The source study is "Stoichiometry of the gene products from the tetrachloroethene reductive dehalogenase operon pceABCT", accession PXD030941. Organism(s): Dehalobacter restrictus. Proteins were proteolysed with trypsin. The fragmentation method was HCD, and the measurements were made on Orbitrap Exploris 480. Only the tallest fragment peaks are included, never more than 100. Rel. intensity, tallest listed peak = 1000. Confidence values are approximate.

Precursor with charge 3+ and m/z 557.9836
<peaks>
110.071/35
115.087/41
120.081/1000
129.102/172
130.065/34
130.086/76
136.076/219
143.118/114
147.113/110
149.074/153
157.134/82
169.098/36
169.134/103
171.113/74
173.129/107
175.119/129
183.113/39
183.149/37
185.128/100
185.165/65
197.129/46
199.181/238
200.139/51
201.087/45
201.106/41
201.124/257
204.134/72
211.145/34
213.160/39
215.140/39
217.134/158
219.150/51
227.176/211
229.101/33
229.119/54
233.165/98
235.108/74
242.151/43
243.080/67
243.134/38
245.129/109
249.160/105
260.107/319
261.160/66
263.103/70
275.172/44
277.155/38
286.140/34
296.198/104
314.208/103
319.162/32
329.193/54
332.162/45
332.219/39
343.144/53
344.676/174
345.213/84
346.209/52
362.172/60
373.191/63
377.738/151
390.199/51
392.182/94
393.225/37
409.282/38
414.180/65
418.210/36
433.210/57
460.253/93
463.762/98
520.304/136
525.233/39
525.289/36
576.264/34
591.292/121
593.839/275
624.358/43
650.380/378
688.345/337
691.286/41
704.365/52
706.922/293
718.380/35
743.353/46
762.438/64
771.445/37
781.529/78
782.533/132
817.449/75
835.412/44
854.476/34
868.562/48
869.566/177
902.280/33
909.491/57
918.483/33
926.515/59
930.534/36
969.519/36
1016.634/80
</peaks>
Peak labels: 175.119 -> y1+ +R | 329.193 -> y3+ +PG | 377.738 -> y7++ | 926.515 -> y9+ +GD | 463.762 -> y9++ | 520.304 -> y10++ +I | 593.839 -> y11++ +F | 650.380 -> y12++ +L | 706.922 -> y13++ +I | 260.107 -> b2+ +MQ | 373.191 -> b3+ +I | 918.483 -> b8+ | 525.289 -> y5-NH3+ | 624.358 -> y6-NH3+ | 909.491 -> y9-NH3+ | 762.438 -> y14-NH3++ | 243.080 -> b2-NH3+ | 286.140 -> int. IGD | 433.210 -> int. FIGD | 120.081 -> imm. F
Call: MQILFIGDIVGRPGR (almost certain)
PTMs: none
Chemical formula: C75H126N22O19S
Precursor error: -0.0 ppm
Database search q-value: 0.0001
Order taken from the database: M1-Q2, G7-D8, I9-R12, P13-G14